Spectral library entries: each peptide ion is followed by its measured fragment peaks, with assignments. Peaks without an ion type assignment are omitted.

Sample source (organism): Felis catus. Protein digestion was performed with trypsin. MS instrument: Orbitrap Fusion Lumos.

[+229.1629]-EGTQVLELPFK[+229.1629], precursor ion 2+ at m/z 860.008
120.08 / 685 (Imm-F), 230.17 / 5732 (intact tag), 331.22 / 831 (a1), 359.21 / 1743 (b1)
376.28 / 2944 (y1), 416.23 / 447 (b2), 489.29 / 842 (a3), 517.28 / 1382 (b3)
523.34 / 673 (y2), 617.35 / 1251 (a4), 620.40 / 9999 (y3), 645.34 / 3564 (b4)
716.41 / 1010 (a5), 733.48 / 2546 (y4), 744.41 / 3630 (b5), 829.50 / 380 (a6)
851.00 / 1155 (p-H2O²⁺), 851.49 / 391 (p-NH3²⁺), 857.49 / 3269 (b6), 862.52 / 1230 (y5)
958.54 / 878 (a7), 975.61 / 2044 (y6), 986.54 / 7040 (b7), 1071.63 / 489 (a8)
1074.68 / 616 (y7), 1099.62 / 4067 (b8), 1343.73 / 539 (b10)
Est. probability: 0.99

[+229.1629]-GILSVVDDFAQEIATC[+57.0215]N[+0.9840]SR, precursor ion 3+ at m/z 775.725
101.07 / 560 (Imm-Q), 120.08 / 4890 (Imm-F), 200.10 / 746 (int AQ), 230.17 / 812 (intact tag)
258.11 / 972 (int QE), 262.15 / 9999 (y2), 400.27 / 1069 (b2), 513.36 / 1555 (b3)
537.21 / 891 (y4), 582.38 / 1533 (b4-H2O), 600.39 / 2527 (b4), 638.26 / 847 (y5)
681.45 / 1116 (b5-H2O), 699.46 / 4558 (b5), 709.29 / 2593 (y6), 798.53 / 2164 (b6)
822.38 / 1252 (y7), 913.56 / 1374 (b7), 1028.58 / 6327 (b8), 1246.68 / 1045 (b10)
Est. probability: 0.99

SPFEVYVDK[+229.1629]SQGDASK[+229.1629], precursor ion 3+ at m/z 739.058
120.08 / 4427 (Imm-F), 230.17 / 8298 (intact tag), 332.16 / 1871 (b3), 376.28 / 3270 (y1)
461.20 / 2478 (b4), 463.30 / 2048 (y2), 534.34 / 1934 (y3), 639.88 / 4473 (y8²⁺)
697.39 / 2324 (y9²⁺), 746.92 / 4460 (y10²⁺), 828.45 / 9999 (y11²⁺), 942.51 / 3041 (y13²⁺)
1016.05 / 2332 (y14²⁺)
Est. probability: 0.99

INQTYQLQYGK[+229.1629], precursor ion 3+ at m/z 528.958
101.07 / 1764 (Imm-Q), 136.08 / 3991 (Imm-Y), 212.10 / 351 (int QT-H2O), 228.13 / 937 (b2)
230.11 / 259 (int QT), 230.17 / 1373 (intact tag), 237.12 / 374 (int TY-CO), 242.15 / 918 (int QL)
243.11 / 834 (int NQ), 247.11 / 965 (int TY-H2O), 265.12 / 228 (int TY), 292.13 / 848 (int YQ)
298.68 / 309 (y3²⁺), 326.15 / 653 (int NQT-H2O), 339.17 / 302 (b3-NH3), 344.16 / 331 (int NQT)
356.19 / 741 (b3), 370.21 / 234 (int QLQ), 375.17 / 346 (int QTY-H2O), 376.28 / 2251 (y1)
393.18 / 823 (int QTY), 433.30 / 9789 (y2), 439.23 / 627 (b4-H2O), 457.24 / 1054 (b4)
507.22 / 231 (int NQTY), 596.36 / 9999 (y3), 602.29 / 557 (b5-H2O), 620.30 / 721 (b5)
706.41 / 300 (y4-H2O), 707.39 / 2431 (y4-NH3), 724.42 / 1897 (y4), 730.35 / 340 (b6-H2O)
731.34 / 630 (b6-NH3), 748.36 / 938 (b6), 837.50 / 641 (y5), 861.45 / 334 (b7)
Est. probability: 0.99